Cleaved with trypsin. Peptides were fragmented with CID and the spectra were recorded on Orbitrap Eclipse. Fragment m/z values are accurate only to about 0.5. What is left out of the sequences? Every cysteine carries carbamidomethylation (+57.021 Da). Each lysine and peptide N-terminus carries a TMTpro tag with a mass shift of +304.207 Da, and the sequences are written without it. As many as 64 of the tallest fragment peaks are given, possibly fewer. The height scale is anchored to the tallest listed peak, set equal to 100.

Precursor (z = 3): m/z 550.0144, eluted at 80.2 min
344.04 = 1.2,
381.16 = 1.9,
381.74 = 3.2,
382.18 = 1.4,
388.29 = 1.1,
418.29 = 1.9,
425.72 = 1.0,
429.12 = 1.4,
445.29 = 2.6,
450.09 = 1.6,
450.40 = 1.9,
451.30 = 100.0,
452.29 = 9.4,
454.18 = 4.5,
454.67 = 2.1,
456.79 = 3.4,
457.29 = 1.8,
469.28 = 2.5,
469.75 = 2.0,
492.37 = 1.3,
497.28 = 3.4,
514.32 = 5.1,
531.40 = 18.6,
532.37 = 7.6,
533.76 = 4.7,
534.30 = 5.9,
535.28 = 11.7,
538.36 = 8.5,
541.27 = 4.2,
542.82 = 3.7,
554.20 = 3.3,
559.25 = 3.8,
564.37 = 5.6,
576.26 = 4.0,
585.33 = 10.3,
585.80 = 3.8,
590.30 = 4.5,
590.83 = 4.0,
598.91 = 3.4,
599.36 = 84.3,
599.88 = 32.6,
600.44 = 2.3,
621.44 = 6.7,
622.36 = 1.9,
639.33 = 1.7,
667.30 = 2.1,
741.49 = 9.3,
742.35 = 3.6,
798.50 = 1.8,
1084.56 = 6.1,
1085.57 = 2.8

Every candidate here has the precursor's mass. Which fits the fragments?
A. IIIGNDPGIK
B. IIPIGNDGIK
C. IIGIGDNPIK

(B)
Totals of matched b and y ions: 7 for A, 11 for B and 8 for C.

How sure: 99%
Matched peaks: 451.30 y(1) | 599.36 b(9)++ | 531.40 b(2) | 452.29 y(1) isotope | 741.49 b(4) | 532.37 b(2) isotope | 621.44 y(3) | 1084.56 b(8) | 564.37 y(2) | 533.76 b(8)-H2O++ | 454.18 y(6)++ | 590.30 b(9)-H2O++ | 559.25 y(8)++ | 542.82 b(8)++ | 742.35 b(4) isotope | 456.79 b(6)++ | 1085.57 b(8) isotope | 445.29 y(6)-H2O++ | 418.29 b(1) | 622.36 y(3) isotope | 798.50 b(5)